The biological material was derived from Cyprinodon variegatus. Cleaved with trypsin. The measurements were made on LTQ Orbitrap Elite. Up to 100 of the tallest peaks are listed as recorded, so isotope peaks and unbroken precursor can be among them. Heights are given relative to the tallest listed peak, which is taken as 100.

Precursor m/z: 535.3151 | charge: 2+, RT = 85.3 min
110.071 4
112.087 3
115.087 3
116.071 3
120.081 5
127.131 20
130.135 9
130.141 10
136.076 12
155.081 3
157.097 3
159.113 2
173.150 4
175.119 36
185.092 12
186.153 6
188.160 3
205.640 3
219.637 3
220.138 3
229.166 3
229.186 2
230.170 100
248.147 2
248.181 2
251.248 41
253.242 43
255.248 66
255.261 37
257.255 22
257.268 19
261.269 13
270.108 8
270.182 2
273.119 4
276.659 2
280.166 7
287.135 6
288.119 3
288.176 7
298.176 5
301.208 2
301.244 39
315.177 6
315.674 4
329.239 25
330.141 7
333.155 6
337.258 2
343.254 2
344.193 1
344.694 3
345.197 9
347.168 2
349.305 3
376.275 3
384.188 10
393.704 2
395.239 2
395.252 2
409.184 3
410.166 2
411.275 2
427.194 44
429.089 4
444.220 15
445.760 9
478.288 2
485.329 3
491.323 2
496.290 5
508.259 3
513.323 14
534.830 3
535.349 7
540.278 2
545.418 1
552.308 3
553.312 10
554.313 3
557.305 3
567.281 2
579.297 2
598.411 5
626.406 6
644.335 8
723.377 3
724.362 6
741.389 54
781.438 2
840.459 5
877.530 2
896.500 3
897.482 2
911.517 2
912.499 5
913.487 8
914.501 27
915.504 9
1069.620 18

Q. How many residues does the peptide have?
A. Residues: 8.

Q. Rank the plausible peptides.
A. [TMT6plex]-VPSLPGDR - very strong, 99%

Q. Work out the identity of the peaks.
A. 175.119 y1, 347.168 y3, 444.220 y4, 557.305 y5, 644.335 y6, 741.389 y7, 329.239 b1, 513.323 b3, 626.406 b4, 273.119 y2-NH3, 330.141 y3-NH3, 427.194 y4-NH3, 540.278 y5-NH3, 723.377 y7-H2O, 724.362 y7-NH3, 301.244 a1, 485.329 a3, 598.411 a4, 1069.620 parent, 270.108 PGD internal, 280.166 PSL-H2O internal, 298.176 PSL internal, 567.281 PSLPGD internal, 112.087 immonium R-NH3, 230.170 cleaved tag, 127.131 reporter ion, 130.135 reporter ion, 130.141 reporter ion

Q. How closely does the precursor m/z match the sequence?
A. The m/z calculates to 535.3138, so the error is +2.4 ppm.

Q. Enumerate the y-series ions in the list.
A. y1, y3, y4, y5, y6 and y7.

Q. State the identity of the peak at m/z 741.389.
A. m/z 741.389 is assigned as y7, that is, the last 7 residues (PSLPGDR), charge 1+.